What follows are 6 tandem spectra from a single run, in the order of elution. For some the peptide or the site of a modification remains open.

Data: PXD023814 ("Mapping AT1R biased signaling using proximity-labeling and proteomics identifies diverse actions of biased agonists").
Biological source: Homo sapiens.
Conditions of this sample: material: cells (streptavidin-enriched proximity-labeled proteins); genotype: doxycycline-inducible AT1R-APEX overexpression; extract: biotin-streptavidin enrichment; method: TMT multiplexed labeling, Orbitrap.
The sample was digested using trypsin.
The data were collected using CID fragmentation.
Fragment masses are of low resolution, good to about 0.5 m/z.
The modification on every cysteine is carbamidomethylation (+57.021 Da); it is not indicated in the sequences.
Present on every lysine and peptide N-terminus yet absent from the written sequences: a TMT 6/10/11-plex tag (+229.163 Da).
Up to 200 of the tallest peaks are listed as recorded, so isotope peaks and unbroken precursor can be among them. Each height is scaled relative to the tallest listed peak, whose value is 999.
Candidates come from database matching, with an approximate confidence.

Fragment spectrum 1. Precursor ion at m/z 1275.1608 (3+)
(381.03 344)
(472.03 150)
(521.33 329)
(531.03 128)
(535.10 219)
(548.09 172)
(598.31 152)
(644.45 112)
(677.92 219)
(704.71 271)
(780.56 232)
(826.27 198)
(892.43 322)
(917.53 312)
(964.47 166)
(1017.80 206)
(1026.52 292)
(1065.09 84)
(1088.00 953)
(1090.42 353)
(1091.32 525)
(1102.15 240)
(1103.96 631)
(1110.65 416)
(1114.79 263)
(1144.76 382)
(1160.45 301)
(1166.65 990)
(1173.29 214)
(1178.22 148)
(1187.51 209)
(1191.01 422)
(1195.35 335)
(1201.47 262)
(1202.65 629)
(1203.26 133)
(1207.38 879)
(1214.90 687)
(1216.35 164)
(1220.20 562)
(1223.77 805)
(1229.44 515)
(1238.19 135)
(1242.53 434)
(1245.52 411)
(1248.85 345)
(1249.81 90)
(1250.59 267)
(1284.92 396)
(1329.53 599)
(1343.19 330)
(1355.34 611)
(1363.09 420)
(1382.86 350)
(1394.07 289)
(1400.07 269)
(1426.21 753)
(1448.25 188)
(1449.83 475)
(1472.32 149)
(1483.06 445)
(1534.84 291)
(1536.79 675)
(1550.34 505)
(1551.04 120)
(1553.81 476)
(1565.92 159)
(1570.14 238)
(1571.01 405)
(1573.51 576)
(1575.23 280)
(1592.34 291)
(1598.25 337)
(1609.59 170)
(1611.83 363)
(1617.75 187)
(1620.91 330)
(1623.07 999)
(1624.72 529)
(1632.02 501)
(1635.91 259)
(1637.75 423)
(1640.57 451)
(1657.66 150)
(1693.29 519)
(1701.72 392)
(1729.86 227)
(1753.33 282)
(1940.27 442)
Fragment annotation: none
Candidates, best first: unknown

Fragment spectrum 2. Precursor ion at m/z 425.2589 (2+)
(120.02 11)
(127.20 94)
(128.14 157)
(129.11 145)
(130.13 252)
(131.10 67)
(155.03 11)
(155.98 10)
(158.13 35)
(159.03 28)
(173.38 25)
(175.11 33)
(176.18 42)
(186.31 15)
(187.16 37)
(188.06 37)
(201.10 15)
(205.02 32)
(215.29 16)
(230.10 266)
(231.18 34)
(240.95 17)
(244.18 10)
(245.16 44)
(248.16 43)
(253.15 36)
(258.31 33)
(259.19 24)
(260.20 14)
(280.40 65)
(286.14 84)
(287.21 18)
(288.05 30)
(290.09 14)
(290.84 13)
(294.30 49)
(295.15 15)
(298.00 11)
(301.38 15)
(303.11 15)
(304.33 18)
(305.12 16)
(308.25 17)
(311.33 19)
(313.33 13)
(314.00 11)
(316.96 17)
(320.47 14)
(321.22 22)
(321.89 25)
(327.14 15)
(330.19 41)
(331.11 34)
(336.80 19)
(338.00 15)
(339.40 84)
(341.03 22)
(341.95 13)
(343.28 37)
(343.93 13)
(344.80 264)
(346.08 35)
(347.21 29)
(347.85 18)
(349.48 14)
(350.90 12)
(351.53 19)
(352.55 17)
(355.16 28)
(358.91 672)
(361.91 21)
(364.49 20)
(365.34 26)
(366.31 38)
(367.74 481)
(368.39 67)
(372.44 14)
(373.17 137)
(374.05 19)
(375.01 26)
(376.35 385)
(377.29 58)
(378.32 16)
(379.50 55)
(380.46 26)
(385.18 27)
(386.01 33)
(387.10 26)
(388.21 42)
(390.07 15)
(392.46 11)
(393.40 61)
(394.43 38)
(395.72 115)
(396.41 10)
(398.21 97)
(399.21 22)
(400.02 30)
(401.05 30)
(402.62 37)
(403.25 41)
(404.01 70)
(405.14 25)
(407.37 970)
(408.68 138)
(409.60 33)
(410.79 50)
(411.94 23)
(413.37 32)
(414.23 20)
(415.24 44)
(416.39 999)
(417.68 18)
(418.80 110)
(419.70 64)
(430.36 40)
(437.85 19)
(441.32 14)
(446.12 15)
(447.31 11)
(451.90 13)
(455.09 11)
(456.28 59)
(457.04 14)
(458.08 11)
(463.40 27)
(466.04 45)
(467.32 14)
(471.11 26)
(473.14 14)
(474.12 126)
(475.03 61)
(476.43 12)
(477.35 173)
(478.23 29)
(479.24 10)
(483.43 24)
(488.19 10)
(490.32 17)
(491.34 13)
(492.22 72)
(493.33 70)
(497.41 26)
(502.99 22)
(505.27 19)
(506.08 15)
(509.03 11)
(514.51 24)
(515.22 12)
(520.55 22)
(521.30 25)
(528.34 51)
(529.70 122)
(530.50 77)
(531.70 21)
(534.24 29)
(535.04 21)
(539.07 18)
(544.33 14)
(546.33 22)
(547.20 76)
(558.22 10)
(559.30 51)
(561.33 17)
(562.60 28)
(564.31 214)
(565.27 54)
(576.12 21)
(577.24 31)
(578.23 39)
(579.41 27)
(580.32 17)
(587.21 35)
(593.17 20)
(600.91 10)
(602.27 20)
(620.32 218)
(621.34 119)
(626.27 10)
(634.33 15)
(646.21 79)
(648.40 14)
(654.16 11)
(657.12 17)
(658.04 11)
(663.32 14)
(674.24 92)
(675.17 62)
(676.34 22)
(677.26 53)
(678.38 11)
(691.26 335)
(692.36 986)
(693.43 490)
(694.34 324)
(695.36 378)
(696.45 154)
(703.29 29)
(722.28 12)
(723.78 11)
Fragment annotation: none
Candidates, best first: no reliable match

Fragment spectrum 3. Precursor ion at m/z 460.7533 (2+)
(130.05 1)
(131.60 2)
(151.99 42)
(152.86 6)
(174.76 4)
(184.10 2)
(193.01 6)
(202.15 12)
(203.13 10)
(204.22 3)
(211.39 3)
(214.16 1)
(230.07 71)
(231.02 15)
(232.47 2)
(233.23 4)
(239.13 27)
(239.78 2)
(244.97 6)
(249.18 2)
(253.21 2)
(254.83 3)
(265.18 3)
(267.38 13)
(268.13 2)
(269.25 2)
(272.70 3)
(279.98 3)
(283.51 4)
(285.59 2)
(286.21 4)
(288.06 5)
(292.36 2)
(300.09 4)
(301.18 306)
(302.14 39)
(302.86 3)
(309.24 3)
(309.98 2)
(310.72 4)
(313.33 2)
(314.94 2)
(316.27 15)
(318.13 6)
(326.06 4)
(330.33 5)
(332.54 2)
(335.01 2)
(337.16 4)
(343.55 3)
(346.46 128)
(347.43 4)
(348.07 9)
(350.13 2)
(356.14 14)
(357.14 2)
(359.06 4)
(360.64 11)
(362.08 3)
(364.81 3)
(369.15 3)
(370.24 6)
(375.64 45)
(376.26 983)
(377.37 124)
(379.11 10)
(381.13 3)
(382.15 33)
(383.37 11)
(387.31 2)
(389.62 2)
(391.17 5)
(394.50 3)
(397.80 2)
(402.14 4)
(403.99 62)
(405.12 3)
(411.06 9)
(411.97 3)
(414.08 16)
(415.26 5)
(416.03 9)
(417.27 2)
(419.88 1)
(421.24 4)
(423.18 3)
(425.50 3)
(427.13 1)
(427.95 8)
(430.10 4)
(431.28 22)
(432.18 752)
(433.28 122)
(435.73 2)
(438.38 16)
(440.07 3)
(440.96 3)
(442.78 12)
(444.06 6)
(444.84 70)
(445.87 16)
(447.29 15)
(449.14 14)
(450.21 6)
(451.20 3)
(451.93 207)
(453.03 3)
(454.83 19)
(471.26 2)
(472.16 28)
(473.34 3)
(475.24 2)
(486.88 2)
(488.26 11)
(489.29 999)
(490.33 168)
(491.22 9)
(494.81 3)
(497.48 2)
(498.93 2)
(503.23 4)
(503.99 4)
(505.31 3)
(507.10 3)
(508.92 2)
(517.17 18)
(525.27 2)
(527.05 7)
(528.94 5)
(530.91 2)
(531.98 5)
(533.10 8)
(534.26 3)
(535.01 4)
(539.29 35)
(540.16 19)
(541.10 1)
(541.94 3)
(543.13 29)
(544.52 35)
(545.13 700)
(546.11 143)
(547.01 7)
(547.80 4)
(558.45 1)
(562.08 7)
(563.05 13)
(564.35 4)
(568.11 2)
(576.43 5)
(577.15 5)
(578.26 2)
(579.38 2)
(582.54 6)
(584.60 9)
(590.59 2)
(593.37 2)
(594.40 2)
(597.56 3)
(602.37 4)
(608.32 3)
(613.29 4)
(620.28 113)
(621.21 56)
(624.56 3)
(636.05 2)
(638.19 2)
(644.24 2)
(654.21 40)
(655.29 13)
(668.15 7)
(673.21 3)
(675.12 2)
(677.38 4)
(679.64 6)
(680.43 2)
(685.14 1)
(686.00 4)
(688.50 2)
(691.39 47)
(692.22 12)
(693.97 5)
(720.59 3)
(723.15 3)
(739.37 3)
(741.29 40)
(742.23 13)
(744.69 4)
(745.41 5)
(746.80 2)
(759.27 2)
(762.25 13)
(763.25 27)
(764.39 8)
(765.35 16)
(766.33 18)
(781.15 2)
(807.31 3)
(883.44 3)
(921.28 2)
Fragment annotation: none
Candidates, best first: unknown

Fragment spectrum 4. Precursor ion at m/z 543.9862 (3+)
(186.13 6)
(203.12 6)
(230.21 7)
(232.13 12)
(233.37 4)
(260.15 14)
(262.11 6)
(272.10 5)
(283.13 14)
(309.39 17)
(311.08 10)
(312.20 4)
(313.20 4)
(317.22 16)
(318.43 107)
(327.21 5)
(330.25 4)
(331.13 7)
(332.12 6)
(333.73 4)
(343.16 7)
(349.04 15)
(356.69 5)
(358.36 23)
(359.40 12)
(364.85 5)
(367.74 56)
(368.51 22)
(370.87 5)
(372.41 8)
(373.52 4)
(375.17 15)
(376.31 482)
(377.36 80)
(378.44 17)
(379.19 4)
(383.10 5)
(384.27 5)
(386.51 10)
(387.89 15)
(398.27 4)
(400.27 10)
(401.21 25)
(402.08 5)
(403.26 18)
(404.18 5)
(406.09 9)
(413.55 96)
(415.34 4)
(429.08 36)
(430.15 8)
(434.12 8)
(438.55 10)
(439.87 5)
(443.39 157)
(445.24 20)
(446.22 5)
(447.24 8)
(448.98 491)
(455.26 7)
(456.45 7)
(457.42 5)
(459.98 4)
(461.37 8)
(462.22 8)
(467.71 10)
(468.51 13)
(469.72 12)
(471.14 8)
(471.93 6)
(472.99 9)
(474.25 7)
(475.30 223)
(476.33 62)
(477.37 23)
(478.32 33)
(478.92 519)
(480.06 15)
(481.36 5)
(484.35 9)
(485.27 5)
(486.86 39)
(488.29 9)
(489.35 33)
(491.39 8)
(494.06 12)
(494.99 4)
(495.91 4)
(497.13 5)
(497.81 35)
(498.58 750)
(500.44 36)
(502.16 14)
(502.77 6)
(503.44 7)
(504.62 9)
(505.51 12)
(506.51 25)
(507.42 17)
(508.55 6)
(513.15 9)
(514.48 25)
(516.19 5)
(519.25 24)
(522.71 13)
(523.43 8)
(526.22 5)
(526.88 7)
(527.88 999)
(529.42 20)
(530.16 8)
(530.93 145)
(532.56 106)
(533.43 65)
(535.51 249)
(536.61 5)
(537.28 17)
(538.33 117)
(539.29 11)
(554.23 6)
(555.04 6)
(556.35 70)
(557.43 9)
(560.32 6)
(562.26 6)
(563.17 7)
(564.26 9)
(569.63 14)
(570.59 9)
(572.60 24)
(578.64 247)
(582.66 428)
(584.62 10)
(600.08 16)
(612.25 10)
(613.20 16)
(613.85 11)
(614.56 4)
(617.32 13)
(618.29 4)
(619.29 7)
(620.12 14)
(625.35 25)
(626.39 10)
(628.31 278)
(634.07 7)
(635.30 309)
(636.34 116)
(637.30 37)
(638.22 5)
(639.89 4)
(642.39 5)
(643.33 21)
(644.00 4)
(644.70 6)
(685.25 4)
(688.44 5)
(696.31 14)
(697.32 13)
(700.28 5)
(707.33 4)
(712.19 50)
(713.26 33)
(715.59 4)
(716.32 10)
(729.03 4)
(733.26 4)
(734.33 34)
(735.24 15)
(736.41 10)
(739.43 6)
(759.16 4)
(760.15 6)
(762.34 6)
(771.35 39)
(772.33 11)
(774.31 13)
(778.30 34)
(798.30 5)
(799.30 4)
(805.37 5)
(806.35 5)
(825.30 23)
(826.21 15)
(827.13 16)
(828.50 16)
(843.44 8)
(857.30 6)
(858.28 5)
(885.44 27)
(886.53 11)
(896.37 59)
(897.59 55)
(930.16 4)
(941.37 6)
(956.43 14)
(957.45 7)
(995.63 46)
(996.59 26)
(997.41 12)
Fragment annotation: y1 (376.31); y2 (475.30); y3 (635.30); y3(2+) (318.43); y4 (734.33); b4 (625.35); b6 (825.30); b6(2+) (413.55); b7 (896.37); b7(2+) (448.98); b8 (995.63); b8(2+) (498.58); b9(2+) (578.64); precursor-18(3+) (538.33); y1 M+1 (377.36); y2 M+1 (476.33); b4 M+1 (626.39); y3 M+1 (636.34); y4 M+1 (735.24); b6 M+1 (826.21); b8 M+1 (996.59)
Candidates, best first:
  QPGLAEAVCVK	almost certain, 99%
Elemental formula: C66[13C]8H126N16[15N]2O20S

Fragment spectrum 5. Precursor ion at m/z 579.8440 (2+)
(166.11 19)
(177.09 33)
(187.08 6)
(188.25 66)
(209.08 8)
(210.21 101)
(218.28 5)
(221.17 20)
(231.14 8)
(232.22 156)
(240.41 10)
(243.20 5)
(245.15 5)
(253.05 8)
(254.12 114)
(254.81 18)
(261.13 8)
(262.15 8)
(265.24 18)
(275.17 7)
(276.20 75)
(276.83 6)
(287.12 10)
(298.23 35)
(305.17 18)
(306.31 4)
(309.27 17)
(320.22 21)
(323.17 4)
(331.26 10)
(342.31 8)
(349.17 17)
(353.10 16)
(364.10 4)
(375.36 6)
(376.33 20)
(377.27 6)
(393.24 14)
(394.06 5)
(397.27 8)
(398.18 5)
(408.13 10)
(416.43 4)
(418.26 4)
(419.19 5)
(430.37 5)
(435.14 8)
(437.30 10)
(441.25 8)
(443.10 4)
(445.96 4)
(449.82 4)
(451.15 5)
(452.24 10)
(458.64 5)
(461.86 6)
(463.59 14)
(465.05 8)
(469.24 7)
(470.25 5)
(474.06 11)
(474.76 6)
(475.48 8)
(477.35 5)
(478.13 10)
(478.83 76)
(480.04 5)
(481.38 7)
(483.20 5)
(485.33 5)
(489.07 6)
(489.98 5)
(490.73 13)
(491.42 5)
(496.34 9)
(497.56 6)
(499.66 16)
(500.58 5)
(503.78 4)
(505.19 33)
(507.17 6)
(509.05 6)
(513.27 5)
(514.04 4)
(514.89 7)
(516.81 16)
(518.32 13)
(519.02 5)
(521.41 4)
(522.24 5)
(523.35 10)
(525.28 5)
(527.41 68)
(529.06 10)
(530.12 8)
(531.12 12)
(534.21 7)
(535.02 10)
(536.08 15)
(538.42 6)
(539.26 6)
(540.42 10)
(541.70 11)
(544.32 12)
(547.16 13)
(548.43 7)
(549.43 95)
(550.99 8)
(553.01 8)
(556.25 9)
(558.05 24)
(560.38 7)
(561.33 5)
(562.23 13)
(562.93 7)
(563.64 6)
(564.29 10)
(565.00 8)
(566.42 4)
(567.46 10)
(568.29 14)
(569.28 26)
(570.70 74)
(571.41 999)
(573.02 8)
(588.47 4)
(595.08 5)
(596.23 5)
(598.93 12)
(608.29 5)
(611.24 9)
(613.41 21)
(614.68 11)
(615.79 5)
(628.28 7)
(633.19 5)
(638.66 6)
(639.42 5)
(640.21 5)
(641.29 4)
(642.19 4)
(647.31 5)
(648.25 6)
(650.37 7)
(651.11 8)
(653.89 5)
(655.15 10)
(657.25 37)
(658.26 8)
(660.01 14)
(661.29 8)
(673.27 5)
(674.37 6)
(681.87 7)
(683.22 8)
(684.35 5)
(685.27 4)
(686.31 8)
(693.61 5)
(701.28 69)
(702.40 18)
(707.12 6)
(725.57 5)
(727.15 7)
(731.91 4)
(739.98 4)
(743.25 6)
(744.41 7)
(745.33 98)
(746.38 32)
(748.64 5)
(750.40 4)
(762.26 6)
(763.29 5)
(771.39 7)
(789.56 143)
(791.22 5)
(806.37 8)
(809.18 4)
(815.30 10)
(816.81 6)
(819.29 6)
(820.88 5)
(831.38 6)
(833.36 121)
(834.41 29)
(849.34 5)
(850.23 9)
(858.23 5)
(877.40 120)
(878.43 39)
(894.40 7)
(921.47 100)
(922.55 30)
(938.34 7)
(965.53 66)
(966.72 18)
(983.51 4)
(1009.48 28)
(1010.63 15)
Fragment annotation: none
Candidates, best first: no confident match

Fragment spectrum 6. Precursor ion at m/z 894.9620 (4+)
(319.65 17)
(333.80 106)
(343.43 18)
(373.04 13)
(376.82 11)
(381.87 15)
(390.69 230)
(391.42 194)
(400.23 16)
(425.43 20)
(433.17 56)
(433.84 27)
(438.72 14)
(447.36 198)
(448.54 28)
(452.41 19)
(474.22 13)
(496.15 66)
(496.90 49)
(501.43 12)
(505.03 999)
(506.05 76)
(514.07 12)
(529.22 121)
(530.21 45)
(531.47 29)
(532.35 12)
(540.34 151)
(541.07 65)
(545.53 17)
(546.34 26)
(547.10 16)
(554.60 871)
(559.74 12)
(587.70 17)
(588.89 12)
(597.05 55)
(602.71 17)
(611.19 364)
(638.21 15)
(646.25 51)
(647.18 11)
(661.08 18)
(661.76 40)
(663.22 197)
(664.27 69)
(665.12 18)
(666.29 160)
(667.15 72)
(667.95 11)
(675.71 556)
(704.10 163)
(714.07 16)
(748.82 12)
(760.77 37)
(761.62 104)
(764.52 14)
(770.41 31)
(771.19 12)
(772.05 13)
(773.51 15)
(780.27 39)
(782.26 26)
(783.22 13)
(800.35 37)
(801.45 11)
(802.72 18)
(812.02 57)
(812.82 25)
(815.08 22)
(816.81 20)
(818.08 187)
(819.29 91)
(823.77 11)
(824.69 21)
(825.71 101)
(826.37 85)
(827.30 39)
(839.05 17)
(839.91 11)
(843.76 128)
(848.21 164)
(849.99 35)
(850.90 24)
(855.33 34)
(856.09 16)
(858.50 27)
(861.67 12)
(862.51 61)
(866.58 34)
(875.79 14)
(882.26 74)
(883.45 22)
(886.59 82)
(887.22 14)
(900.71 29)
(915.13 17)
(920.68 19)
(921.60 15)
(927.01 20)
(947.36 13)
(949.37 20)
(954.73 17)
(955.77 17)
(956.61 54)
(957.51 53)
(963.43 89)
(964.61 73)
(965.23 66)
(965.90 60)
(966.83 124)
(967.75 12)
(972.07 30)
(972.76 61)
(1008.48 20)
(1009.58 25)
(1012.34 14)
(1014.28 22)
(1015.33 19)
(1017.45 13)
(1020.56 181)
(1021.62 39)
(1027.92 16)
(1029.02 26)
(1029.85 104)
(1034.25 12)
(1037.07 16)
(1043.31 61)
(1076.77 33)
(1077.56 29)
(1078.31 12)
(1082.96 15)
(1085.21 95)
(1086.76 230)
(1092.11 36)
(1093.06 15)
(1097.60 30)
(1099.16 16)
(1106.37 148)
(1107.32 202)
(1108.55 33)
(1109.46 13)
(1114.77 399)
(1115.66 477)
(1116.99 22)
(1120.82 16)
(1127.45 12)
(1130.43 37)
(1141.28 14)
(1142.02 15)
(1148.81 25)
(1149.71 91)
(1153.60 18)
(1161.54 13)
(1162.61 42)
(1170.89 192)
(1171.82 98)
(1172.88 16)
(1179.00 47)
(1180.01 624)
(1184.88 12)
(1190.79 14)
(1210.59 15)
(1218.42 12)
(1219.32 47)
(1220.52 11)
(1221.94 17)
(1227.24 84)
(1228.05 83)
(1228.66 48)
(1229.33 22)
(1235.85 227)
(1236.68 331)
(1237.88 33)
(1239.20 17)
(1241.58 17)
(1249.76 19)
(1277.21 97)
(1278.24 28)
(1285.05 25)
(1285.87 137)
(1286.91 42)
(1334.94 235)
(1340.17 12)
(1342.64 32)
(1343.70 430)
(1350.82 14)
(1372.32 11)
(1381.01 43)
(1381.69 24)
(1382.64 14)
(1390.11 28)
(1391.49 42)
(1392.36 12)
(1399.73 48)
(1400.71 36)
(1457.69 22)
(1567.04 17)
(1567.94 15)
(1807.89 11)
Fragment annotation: none
Candidates, best first: unassigned